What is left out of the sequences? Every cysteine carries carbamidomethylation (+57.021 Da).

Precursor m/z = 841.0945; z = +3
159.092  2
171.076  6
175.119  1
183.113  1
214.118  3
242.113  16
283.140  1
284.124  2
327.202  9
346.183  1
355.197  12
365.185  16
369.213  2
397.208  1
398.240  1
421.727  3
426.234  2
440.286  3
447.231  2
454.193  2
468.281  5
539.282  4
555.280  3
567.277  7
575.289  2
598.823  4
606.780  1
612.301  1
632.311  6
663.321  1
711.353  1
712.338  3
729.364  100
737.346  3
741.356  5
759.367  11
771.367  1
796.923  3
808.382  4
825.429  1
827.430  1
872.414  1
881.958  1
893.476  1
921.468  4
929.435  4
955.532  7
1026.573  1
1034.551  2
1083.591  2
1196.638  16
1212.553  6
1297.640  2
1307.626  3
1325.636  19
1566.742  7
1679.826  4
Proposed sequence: GPTGIEGFP(+15.99)GP(+15.99)P(+15.99)GLP(+15.99)GAIIPGQTGNR [leaning]
Observed mass: 2520.262 Da
Fragment annotation: 729.364 is y7 | 1325.636 is b14 | 365.185 is y7^2 | 1196.638 is y12 | 242.113 is internal-P(+15.99)GA | 355.197 is internal-LP(+15.99)GA | 759.367 is b8 | 955.532 is y9 | 567.277 is internal-P(+15.99)GP(+15.99)P(+15.99)GL | 1566.742 is b17 | 632.311 is y6 | 1212.553 is b13 | 171.076 is internal-P(+15.99)G | 468.281 is internal-P(+15.99)GAII | 741.356 is b8-H2O | 929.435 is b10 | 598.823 is y12^2 | 1679.826 is b18 | 712.338 is y7-NH3 | 1307.626 is b14-H2O | 421.727 is y8^2 | 796.923 is y16^2 | 555.280 is b6 | 454.193 is internal-P(+15.99)GP(+15.99)P(+15.99)G | 447.231 is y4 | 1083.591 is y11 | 426.234 is b5 | 369.213 is internal-PTGI | 1297.640 is a14 | 575.289 is y5 | 284.124 is internal-P(+15.99)GP(+15.99) | 283.140 is internal-PGQ | 881.958 is y18^2 | 397.208 is internal-P(+15.99)P(+15.99)GL | 612.301 is b7 | 175.119 is y1 | 1026.573 is y10 | 346.183 is y3 | 711.353 is y7-H2O | 398.240 is a5 | 872.414 is b9 | 825.429 is y17^2

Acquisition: Species sampled: Homo sapiens. Conditions of this sample: material: laser-microdissected glomeruli from FFPE kidney allograft biopsy. The enzyme used for digestion was trypsin. Spectrometer: Orbitrap Fusion Lumos.